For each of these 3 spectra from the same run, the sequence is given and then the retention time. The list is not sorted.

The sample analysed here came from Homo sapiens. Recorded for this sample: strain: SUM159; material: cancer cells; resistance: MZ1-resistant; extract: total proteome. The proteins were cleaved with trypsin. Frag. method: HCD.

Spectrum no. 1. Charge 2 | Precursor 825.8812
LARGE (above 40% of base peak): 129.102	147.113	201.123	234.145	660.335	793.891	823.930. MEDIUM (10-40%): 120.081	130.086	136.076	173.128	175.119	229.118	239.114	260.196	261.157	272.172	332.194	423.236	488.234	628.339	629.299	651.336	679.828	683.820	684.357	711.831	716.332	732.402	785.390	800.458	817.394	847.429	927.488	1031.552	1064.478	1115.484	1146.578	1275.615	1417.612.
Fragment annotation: 147.113: y1 +K | 234.145: y2 +S | 732.402: y6 | 847.429: y7 +D | 1031.552: y9 +AI | 1146.578: y10 +D | 1275.615: y11 +E | 711.831: y12 2+ +M[+15.9949] | 229.118: b2 +DI | 1417.612: b12 | 129.102: y1-H2O | 130.086: y1-NH3 | 629.299: y11-H2O 2+ | 679.828: y12-CH4SO 2+ | 201.123: a2 | 793.891: parent-CH4SO 2+
Best hit: DIM[+15.9949]EDAIDNRLDSK
ID confidence: 90%
Competing matches: none
Retention time: 63.8 min

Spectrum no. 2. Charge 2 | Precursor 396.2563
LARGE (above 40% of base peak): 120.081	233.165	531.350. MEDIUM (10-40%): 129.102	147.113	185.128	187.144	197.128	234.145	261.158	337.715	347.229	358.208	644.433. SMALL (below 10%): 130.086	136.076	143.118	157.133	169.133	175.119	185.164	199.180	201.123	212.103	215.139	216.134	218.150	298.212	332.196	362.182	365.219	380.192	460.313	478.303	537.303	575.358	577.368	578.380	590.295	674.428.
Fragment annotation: 147.113: y1 +K | 234.145: y2 +S | 347.229: y3 +I | 460.313: y4 +L | 531.350: y5 +A | 644.433: y6 +L | 261.158: b2 +FL | 332.196: b3 +A | 129.102: y1-H2O | 130.086: y1-NH3 | 216.134: y2-H2O | 233.165: a2 | 157.133: internal LA-CO | 185.128: internal LA | 201.123: internal IS | 298.212: internal LAL | 120.081: immonium F
Best hit: FLALISK
ID confidence: 99%
Competing matches: none
Retention time: 87.1 min

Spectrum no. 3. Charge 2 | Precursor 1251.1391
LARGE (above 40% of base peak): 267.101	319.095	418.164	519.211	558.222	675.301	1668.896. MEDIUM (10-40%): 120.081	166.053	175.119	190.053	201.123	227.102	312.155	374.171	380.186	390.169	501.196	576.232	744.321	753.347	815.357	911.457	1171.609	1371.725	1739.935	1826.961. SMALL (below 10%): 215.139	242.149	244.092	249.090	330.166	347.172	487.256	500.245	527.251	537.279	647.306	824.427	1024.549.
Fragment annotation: 175.119: y1 +R | 537.279: y4 +NTF | 824.427: y7 +SSL | 911.457: y8 +S | 1024.549: y9 +I | 1171.609: y10 +F | 1371.725: y12 +TV | 1668.896: y15 +PTV | 1739.935: y16 +A | 1826.961: y17 +S | 190.053: b1 +[+42.0106]-M[+15.9949] | 319.095: b2 +E | 418.164: b3 +V | 519.211: b4 +T | 576.232: b5 +G | 675.301: b6 +V | 501.196: b4-H2O | 558.222: b5-H2O | 744.321: b7-H2O | 815.357: b8-H2O | 390.169: a3 | 647.306: a6 | 201.123: internal VT | 312.155: internal EVT-H2O | 330.166: internal EVT | 120.081: immonium F
Best hit: [+42.0106]-M[+15.9949]EVTGVSAPTVTVFISSSLNTFR
ID confidence: 99%
Competing matches: none
Retention time: 239.2 min